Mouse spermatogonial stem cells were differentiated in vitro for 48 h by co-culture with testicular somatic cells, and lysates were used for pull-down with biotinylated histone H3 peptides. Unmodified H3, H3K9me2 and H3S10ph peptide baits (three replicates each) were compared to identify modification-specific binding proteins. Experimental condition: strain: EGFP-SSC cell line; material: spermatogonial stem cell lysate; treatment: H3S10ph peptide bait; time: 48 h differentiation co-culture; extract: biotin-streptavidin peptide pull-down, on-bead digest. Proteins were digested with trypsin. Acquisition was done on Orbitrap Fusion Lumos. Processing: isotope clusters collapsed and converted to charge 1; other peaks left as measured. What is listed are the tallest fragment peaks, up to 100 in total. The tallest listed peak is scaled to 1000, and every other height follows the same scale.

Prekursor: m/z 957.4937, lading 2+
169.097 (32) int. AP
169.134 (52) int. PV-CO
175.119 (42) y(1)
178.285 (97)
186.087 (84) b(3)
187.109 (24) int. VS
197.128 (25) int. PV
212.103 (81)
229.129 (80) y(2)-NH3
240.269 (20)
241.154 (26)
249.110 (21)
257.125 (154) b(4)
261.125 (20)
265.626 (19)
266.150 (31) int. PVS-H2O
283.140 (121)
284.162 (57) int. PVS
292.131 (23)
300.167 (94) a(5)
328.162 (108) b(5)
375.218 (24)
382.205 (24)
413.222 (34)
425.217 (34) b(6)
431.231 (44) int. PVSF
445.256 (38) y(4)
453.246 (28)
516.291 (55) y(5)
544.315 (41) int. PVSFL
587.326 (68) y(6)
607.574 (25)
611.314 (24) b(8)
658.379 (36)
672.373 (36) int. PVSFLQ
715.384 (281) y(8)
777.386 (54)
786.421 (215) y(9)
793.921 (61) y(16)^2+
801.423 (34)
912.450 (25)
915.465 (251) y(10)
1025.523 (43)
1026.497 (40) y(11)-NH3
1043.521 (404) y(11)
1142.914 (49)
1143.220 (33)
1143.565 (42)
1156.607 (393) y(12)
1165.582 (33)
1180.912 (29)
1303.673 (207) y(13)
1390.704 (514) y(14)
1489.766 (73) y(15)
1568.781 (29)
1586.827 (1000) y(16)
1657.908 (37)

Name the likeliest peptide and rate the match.
GGAAAPVSFLQEAGAAAAQAR (confident, 99%)

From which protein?
PNMA family member 6E (Pnma6e, A0A140LIU8), residues 181 to 201.

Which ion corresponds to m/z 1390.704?
You are looking at y(14) at m/z 1390.704, which corresponds to the last 14 residues (SFLQEAGAAAAQAR), charge 1+.

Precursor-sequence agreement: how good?
The theoretical value, m/z 957.4950, yields a relative error of -1.4 ppm.